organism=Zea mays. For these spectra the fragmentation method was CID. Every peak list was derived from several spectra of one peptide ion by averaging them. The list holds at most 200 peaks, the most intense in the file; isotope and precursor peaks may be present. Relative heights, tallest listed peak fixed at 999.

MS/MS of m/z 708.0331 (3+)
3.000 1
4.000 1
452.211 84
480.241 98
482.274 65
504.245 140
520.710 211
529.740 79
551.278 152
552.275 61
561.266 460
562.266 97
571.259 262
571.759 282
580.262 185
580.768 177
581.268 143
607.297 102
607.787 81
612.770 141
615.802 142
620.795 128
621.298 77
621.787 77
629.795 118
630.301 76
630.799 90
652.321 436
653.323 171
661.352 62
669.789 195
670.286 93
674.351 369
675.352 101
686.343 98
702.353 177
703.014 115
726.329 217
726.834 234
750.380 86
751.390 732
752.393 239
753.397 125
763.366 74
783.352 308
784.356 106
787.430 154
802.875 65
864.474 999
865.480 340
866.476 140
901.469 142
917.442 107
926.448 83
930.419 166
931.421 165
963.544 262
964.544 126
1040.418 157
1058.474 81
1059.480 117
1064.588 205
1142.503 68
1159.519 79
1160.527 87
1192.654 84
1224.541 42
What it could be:
- AAKPDDQGFQTVLVTATMTK, probability 99%
Formula: C92H152N24O31S | Bonds covered: 11 of 19
Peak labels:
480.24 → y4
551.28 → y5
652.32 → y6
751.39 → y7
864.47 → y8
963.54 → y9
482.27 → y9²⁺
1064.59 → y10
1192.65 → y11
926.45 → y17²⁺
726.33 → b7
783.35 → b8
930.42 → b9
1058.47 → b10
529.74 → b10²⁺
1159.52 → b11
580.26 → b11²⁺
629.80 → b12²⁺
686.34 → b13²⁺
661.35 → y12-H2O²⁺
917.44 → y17-H2O²⁺
1142.50 → b11-NH3
571.26 → b11-H2O²⁺
620.80 → b12-H2O²⁺
702.35 → precursor-NH3³⁺
552.28 → y5 isotope
571.76 → b11-H2O²⁺ isotope
580.77 → b11²⁺ isotope
581.27 → b11²⁺ 2nd isotope
621.30 → b12-H2O²⁺ isotope
630.30 → b12²⁺ isotope
630.80 → b12²⁺ 2nd isotope
653.32 → y6 isotope
752.39 → y7 isotope
753.40 → y7 2nd isotope
784.36 → b8 isotope
865.48 → y8 isotope
866.48 → y8 2nd isotope
931.42 → b9 isotope
964.54 → y9 isotope
1160.53 → b11 isotope